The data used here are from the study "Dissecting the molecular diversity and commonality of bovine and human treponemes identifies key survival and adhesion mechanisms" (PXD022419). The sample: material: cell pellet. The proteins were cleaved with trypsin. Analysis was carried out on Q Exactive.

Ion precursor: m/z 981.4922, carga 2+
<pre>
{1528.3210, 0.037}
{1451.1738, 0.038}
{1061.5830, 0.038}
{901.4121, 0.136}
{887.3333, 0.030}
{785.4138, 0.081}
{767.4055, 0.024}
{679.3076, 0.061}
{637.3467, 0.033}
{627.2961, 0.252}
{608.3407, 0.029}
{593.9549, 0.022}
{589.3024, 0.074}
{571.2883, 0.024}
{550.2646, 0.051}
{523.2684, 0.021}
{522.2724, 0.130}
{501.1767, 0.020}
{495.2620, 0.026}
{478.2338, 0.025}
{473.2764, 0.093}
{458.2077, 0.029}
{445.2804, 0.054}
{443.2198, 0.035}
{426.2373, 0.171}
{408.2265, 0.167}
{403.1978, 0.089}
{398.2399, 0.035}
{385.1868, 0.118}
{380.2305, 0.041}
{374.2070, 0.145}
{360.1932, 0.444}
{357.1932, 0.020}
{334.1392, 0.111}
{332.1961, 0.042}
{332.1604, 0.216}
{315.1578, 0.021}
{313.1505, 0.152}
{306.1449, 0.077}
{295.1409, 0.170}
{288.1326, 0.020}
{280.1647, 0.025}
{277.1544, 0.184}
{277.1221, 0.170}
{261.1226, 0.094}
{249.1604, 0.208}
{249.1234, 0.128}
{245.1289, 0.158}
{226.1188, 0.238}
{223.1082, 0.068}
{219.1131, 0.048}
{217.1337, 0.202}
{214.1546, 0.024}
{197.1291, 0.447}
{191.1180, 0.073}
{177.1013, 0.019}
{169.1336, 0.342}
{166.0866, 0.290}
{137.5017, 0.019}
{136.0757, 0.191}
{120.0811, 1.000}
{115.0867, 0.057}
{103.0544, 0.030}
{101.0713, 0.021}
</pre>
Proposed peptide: IYPVYPQSLPFSAFEGF
Estimated probability: 70%
What each peak is: 166.09 is y1 | 223.11 is y2 | 901.41 is y8 | 277.15 is b2 | 374.21 is b3 | 473.28 is b4 | 334.14 is y3-18 | 249.16 is a2 | 445.28 is a4 | 288.13 is int FSA-18 | 295.14 is int PQS-18 | 306.14 is int FSA | 313.15 is int PQS | 332.16 is int PFS | 360.19 is int YPV | 403.20 is int PFSA | 426.24 is int PQSL | 550.26 is int PFSAF | 679.31 is int PFSAFE | 101.07 is imm. Q | 120.08 is imm. F | 136.08 is imm. Y